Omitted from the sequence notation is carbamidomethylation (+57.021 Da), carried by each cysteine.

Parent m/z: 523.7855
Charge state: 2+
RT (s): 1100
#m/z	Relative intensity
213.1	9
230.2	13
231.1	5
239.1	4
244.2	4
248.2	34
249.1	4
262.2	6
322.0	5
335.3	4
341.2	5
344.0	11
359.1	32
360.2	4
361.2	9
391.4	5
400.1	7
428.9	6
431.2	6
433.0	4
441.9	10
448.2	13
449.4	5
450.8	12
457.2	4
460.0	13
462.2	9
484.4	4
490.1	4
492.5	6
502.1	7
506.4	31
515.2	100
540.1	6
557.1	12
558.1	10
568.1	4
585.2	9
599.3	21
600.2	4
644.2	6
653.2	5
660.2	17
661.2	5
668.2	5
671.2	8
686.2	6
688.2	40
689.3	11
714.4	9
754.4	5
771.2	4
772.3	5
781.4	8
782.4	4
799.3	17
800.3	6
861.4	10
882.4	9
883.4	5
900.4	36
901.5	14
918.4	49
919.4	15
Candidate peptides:
1. KGFDHTLTK: 0.99
Formula: C47H75N13O14; Theoretical neutral mass: 1045.5556 Da; Matched intensity: 43%; Bonds covered: 8 of 8; Order not shown by the fragments: none
Fragment annotation: 230.2 -> y2-H2O; 248.2 -> y2; 361.2 -> y3; 448.2 -> b4; 449.4 -> b4+i; 450.8 -> b8(2+) or y8-H2O(2+); 460.0 -> y8(2+); 462.2 -> y4; 585.2 -> b5; 599.3 -> y5; 600.2 -> y5+i; 668.2 -> b6-H2O; 686.2 -> b6; 714.4 -> y6; 781.4 -> b7-H2O; 799.3 -> b7; 800.3 -> b7+i; 861.4 -> y7; 882.4 -> b8-H2O; 900.4 -> b8; 901.5 -> b8+i; 918.4 -> y8; 919.4 -> y8+i

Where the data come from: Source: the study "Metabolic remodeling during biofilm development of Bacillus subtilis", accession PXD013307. The sample is from Bacillus subtilis subsp. subtilis NCIB 3610 = ATCC 6051 = DSM 10. Enzymatic digestion was performed using trypsin. MS2 fragmentation method: HCD. The fragment scans are low resolution (about ±0.5 m/z).